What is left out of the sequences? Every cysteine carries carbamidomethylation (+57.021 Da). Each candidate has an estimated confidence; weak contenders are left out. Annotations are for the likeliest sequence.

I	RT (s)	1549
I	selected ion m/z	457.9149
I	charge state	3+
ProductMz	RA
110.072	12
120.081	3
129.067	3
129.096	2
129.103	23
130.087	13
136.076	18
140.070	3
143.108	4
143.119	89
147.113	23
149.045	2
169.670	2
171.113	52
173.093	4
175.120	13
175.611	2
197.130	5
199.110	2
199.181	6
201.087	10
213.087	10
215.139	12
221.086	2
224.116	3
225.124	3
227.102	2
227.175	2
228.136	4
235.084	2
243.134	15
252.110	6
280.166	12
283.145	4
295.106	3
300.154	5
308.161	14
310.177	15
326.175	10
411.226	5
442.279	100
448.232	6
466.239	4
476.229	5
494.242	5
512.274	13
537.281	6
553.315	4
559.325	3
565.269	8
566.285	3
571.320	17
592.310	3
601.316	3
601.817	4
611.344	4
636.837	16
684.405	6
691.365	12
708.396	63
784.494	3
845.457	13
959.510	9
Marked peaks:
  147.113 y1 +K
  310.177 y2 +Y
  411.226 y3 +T
  512.274 y4 +T
  611.344 y5 +V
  708.396 y6 +P
  845.457 y7 +H
  601.316 y10++ +EIN
  636.837 y11++ +A
  171.113 b2 +VA
  300.154 b3 +E
  129.103 y1-H2O
  130.087 y1-NH3
  691.365 y6-NH3
  592.310 y10-H2O++
  143.119 a2
  173.093 int(AE-CO)
  197.130 int(PV)
  201.087 int(AE)
  215.139 int(EI-CO)
  224.116 int(NH-CO)
  225.124 int(EI-H2O)
  228.136 int(IN)
  243.134 int(EI)
  252.110 int(NH)
  448.232 int(NHPV)
  494.242 int(EINH)
  110.072 immonium H
  136.076 immonium Y
  601.817 y10++ isotope
Rank 1: VAEINHPVTTYK
Match confidence: very strong
Alternative assignments: none close
Formula: C62H98N16O19
Matched intensity: 63%
Species: Homo sapiens
Neutral mass: 1370.723 Da

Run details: This one is from Homo sapiens. Fragment ions were generated by HCD.